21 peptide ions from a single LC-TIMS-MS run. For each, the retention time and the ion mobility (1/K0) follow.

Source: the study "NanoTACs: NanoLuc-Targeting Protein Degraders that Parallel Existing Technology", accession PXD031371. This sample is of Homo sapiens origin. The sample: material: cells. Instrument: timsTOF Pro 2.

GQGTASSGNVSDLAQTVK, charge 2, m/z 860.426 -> 1/K0 1.087, RT 55.5 min
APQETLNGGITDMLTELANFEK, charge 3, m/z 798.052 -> 1/K0 0.975, RT 114.5 min
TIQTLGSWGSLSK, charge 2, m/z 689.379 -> 1/K0 0.960, RT 77.9 min
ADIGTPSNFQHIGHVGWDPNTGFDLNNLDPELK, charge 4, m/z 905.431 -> 1/K0 1.105, RT 101.2 min
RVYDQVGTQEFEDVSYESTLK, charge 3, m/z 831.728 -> 1/K0 0.929, RT 81.8 min
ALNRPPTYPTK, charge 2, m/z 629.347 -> 1/K0 0.915, RT 37.7 min
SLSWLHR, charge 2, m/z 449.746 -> 1/K0 0.770, RT 49.8 min
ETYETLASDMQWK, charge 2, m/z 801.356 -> 1/K0 1.028, RT 85.3 min
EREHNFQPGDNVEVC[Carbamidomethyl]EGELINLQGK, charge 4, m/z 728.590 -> 1/K0 0.940, RT 79.8 min
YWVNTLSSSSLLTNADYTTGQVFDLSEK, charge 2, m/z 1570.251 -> 1/K0 1.460, RT 109.2 min
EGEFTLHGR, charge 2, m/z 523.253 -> 1/K0 0.834, RT 38.2 min
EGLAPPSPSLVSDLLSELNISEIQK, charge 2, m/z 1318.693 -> 1/K0 1.357, RT 117.7 min
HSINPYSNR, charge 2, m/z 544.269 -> 1/K0 0.846, RT 14.5 min
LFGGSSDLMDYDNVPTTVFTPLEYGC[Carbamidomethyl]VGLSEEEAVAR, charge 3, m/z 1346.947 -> 1/K0 1.168, RT 113.6 min
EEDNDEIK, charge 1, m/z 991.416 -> 1/K0 1.355, RT 12.5 min
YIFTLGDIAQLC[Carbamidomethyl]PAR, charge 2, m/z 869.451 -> 1/K0 1.075, RT 104.0 min
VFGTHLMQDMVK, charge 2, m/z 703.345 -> 1/K0 1.008, RT 74.8 min
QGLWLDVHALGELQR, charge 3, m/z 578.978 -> 1/K0 0.844, RT 95.9 min
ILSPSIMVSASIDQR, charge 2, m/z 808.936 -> 1/K0 1.058, RT 88.5 min
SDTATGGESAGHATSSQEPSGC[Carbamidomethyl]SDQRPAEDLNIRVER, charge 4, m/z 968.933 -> 1/K0 0.985, RT 52.8 min
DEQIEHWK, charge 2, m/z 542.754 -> 1/K0 0.818, RT 40.5 min